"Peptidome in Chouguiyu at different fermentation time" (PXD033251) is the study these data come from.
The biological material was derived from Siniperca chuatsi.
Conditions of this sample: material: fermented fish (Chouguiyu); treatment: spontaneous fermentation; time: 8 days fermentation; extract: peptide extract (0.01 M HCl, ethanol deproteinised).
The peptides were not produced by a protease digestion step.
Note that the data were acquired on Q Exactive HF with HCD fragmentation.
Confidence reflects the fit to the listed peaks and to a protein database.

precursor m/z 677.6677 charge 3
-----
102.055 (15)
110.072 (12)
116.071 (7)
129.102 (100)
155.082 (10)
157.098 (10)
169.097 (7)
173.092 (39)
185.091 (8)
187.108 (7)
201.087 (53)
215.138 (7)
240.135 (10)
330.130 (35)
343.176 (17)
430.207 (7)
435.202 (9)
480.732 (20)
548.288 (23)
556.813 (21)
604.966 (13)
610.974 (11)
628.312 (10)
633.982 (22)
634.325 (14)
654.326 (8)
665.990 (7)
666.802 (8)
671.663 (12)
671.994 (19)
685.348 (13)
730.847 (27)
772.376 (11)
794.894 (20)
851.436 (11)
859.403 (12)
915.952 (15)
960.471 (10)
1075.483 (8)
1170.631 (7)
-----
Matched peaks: b2 201.09 | a2 173.09 | b3 330.13 | y12++ 730.85 | y4 548.29 | y8++ 480.73 | y13++ 794.89 | p-NH3+++ 671.99 | y5++ 343.18 | y15++ 915.95 | immonium E 102.06 | y5 685.35 | y7 859.40 | p-H2O+++ 671.66 | immonium H 110.07 | y14++ 851.44 | y6 772.38 | y15+++ 610.97 | y8 960.47 | y3 435.20 | y9 1075.48 | y11++ 666.80 | y7++ 430.21
Peptide candidates:
1. AEELKKEQDTSSHLERM	almost certain, 99%
PTMs: none
Molecular formula: C83H139N25O32S
Intensity explained: 60%
Bond coverage: 12 of 16